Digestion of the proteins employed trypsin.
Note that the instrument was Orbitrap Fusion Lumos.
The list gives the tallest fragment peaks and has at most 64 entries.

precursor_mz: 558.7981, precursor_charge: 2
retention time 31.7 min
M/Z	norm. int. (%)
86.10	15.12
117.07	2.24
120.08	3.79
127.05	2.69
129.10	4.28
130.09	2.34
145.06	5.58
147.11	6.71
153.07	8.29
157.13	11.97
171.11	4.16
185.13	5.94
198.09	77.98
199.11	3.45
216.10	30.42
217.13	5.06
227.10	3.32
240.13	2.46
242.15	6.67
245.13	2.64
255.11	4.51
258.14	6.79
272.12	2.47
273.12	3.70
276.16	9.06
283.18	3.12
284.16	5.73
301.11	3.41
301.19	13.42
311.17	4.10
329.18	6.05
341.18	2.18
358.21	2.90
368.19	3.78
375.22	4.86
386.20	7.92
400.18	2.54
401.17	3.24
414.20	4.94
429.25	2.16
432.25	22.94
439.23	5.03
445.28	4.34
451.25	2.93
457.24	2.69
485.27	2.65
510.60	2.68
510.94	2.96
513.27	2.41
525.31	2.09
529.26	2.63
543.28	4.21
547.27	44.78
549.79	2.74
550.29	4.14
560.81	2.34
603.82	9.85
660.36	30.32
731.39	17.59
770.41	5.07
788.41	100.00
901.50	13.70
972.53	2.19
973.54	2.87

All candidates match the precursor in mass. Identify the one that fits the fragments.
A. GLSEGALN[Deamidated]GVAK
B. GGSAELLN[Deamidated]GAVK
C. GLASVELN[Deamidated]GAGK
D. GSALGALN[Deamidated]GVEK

GSALGALN[Deamidated]GVEK, choice D. Matched b and y ions stand at 3 for A, 2 for B, 5 for C and 16 for D.

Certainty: 99%
Peaks accounted for: 86.10 (imm L/I), 117.07 (a2), 127.05 (b2-H2O), 129.10 (y1-H2O), 130.09 (y1-NH3), 145.06 (b2), 147.11 (y1), 157.13 (AL-CO internal), 171.11 (LG internal), 185.13 (AL internal), 198.09 (b3-H2O), 216.10 (b3), 242.15 (ALG internal), 258.14 (y2-H2O), 272.12 (N[Deamidated]GV internal), 276.16 (y2), 301.19 (a4), 311.17 (b4-H2O), 329.18 (b4), 358.21 (a5), 368.19 (b5-H2O), 375.22 (y3), 386.20 (b5), 401.17 (N[Deamidated]GVE internal), 429.25 (a6), 432.25 (y4), 439.23 (b6-H2O), 451.25 (y9²⁺), 457.24 (b6), 529.26 (y5-H2O), 547.27 (y5), 549.79 (parent-H2O²⁺), 660.36 (y6), 731.39 (y7), 770.41 (y8-H2O), 788.41 (y8), 901.50 (y9), 972.53 (y10)